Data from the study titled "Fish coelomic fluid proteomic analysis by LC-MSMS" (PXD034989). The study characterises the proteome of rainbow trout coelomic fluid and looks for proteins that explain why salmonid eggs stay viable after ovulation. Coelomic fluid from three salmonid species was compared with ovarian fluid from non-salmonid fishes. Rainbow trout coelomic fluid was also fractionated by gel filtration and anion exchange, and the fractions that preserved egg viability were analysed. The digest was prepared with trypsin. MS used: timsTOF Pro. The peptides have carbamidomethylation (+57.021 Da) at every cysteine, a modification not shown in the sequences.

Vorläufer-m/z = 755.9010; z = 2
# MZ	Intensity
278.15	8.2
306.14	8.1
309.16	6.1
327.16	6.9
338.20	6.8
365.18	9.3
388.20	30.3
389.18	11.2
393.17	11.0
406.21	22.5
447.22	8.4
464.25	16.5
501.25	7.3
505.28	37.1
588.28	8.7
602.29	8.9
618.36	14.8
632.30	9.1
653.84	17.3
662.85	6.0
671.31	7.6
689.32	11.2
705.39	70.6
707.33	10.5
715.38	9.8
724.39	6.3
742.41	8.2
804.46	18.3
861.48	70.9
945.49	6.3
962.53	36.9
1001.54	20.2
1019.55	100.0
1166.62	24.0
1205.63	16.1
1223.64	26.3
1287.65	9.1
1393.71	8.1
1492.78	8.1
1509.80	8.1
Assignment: VSTGFGTGVSIVQMK (confident, 99%)
Mods: none; Elemental formula: C66H111N17O21S; Monoisotopic mass: 1509.7861 Da; Precursor mass error: +0.9 ppm; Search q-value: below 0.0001; Residues whose order the peaks leave open: V1-S2, M14-K15
Marked peaks:
278.15: y2
306.14: internal TGF
327.16: b4-H2O
388.20: y3-H2O
389.18: y3-NH3
393.17: internal STGF
406.21: y3
505.28: y4
618.36: y5
632.30: b7-H2O
653.84: y13-H2O++
662.85: y13++
689.32: b8-H2O
705.39: y6
707.33: b8
804.46: y7
861.48: y8
945.49: y9-NH3
962.53: y9
1001.54: y10-H2O
1019.55: y10
1166.62: y11
1205.63: y12-H2O
1223.64: y12
1393.71: y14-H2O